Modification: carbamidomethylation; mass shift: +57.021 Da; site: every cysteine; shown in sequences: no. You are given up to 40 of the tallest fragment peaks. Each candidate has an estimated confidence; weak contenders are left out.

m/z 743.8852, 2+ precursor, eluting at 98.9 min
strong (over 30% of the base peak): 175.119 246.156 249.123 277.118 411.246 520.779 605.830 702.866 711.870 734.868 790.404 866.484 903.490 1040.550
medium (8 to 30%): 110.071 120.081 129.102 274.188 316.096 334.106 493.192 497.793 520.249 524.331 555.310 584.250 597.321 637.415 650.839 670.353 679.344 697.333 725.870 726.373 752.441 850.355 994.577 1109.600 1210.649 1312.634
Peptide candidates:
  FETDKNDLLHVR | 99%
Mods: none; Chemical formula: C65H103N19O21; Monoisotopic mass: 1485.7576 Da; Matched intensity: 45%; Cleavages seen: 11 of 11; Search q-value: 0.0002; Observed mass: 1485.756 Da
Peak labels:
110.071  Imm-H
120.081  Imm-F
175.119  y1
249.123  a2
274.188  y2
277.118  b2
411.246  y3
493.192  b4
497.793  y8^2
524.331  y4
555.310  y9^2
597.321  y10-NH3^2
605.830  y10^2
637.415  y5
670.353  y11^2
752.441  y6
850.355  b7
866.484  y7
994.577  y8
1109.600  y9
1210.649  y10
Another precursor seems to contribute: EGM(ox)IHISQLSEAR, 2+, precursor 743.87. Ions: y2 246.156, b3 334.106, b5 584.250, b6 697.333, y7 790.404, y8 903.490, y9 1040.550

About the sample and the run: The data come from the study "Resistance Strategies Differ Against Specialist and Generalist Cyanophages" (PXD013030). The digest was prepared with trypsin. Fragment spectra were generated by HCD and measured on Q Exactive.